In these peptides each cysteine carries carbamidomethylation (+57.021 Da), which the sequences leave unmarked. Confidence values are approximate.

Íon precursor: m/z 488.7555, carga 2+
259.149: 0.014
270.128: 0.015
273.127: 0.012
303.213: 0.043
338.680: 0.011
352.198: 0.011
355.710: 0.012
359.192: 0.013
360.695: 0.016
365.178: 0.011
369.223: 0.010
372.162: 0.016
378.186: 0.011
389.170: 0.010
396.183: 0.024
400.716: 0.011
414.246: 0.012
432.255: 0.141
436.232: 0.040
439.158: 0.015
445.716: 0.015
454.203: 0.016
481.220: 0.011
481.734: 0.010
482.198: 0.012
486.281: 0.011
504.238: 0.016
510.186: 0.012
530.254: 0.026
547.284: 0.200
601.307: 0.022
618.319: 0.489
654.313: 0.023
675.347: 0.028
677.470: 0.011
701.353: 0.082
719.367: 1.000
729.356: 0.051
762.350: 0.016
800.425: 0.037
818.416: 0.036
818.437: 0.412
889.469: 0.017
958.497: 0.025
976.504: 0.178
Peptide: SAVTADEKR
Probability correct: 99%
Monoisotopic mass: 975.4985 Da | Mass error: -2.1 ppm | Explained intensity: 84% | Backbone bonds with an ion: 7 of 8 | Protein's organism: Caulobacter vibrioides | Measured neutral mass: 975.496 Da | Order taken from the database: K8-R9
Fragment ions: y2+ at 303.213; b4+ at 359.192; y7-H2O++ at 400.716; y3-H2O+ at 414.246; y3+ at 432.255; y8-H2O++ at 436.232; y4-NH3+ at 530.254; y4+ at 547.284; y5+ at 618.319; y6-H2O+ at 701.353; y6+ at 719.367; y7-H2O+ at 800.425; y7+ at 818.437; y8+ at 889.469; precursor+ at 976.504

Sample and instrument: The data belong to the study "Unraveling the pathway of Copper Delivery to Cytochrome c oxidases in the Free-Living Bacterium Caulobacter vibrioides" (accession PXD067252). This one is from Caulobacter vibrioides NA1000. Experimental condition: strain: NA1000; material: whole cells. Proteolysis: trypsin. These spectra were measured on timsTOF Pro.